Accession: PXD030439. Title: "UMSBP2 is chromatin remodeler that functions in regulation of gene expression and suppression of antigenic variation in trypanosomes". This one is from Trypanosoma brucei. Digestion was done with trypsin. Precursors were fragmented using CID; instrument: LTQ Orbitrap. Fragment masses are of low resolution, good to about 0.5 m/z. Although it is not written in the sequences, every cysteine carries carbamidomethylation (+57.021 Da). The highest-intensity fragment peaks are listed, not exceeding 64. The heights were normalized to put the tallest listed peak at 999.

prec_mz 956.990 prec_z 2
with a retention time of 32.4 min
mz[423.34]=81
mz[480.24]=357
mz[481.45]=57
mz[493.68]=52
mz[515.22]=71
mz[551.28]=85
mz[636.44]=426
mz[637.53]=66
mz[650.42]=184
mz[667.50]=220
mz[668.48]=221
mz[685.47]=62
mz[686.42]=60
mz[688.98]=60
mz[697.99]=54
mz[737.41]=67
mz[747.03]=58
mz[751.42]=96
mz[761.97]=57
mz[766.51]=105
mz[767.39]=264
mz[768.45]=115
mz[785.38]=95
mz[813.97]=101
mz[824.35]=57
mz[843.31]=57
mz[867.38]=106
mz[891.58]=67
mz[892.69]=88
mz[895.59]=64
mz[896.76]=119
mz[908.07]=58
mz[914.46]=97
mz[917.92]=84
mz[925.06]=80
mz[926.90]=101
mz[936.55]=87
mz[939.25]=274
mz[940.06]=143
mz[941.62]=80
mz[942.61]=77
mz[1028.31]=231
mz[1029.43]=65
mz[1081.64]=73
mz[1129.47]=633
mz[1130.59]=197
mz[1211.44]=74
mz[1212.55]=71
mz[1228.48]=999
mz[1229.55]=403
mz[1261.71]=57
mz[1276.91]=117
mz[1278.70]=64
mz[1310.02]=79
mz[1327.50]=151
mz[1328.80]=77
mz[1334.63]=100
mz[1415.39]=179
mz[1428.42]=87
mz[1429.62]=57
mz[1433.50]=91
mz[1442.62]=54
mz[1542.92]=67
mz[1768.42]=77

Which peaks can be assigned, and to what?
423.34: y3
480.24: y4
636.44: y6
751.42: y7
914.46: y8
1028.31: y9
1129.47: y10
1228.48: y11
1327.50: y12
1428.42: y13
685.47: b7
1334.63: b13
1433.50: b14
1211.44: y11-NH3
891.58: y17-H2O^2
667.50: b7-H2O
668.48: b7-NH3
766.51: b8-H2O
767.39: b8-NH3
867.38: b9-H2O
637.53: y6 isotope
768.45: b8-NH3 isotope
1029.43: y9 isotope
1130.59: y10 isotope
1212.55: y11-NH3 isotope
1229.55: y11 isotope
1429.62: y13 isotope

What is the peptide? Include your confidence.
LGVTNTVVTNYDGVGFEK
Certainty: confident, 99%

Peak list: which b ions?
b7, b13 and b14.